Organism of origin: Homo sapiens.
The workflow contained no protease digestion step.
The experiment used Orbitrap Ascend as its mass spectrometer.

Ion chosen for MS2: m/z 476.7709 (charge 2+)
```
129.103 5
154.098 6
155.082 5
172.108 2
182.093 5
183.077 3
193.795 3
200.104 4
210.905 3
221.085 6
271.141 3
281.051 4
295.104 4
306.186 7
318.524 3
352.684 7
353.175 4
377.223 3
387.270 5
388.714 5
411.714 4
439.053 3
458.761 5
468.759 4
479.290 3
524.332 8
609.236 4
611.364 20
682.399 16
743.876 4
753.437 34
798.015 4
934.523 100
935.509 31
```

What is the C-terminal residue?
The residue is leucine or isoleucine (L/I).

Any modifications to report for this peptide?
The answer is no.

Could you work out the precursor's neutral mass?
Neutral mass = 2 × (m/z − 1.00728) = 951.527 Da.

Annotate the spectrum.
387.270 y3 +RVL, 524.332 y4 +H, 611.364 y5 +S, 306.186 y5^2, 682.399 y6 +A, 753.437 y7 +A, 377.223 y7^2, 200.104 b2 +QA, 271.141 b3 +A, 182.093 b2-H2O, 183.077 b2-NH3, 352.684 b7-H2O^2, 353.175 b7-NH3^2, 172.108 a2

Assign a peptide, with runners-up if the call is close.
#1 QAAASHRVL (99%)

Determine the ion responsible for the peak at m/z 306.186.
m/z 306.186 = y5^2; the last 5 residues (SHRVL), charge 2+.

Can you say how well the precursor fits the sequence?
m/z (calc) = 476.7698; error = +2.3 ppm.

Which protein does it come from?
Protein RRP5 homolog (PDCD11, Q14690), residues 1740 to 1748.

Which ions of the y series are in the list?
y3, y4, y5, y6 and y7.